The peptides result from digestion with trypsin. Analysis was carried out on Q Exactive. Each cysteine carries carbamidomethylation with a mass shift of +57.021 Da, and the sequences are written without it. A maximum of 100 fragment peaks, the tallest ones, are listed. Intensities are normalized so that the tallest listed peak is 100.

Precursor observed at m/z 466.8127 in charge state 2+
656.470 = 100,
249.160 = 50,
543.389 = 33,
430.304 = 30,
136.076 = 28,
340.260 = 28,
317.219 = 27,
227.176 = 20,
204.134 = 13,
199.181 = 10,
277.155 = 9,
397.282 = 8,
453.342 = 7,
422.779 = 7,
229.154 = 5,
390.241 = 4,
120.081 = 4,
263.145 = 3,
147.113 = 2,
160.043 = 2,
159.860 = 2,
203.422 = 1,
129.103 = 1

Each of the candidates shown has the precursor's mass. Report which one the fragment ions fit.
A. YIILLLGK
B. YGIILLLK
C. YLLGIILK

A
b and y ions that find a matching peak: 8 for A, 1 for B and 5 for C.

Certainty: 0.99
Fragment assignments: 129.103 (y1-H2O+); 136.076 (imm Y); 147.113 (y1+); 199.181 (II-CO internal); 204.134 (y2+); 227.176 (II internal); 249.160 (a2+); 277.155 (b2+); 317.219 (y3+); 340.260 (IIL internal); 390.241 (b3+); 397.282 (LLLG internal); 430.304 (y4+); 453.342 (IILL internal); 543.389 (y5+); 656.470 (y6+)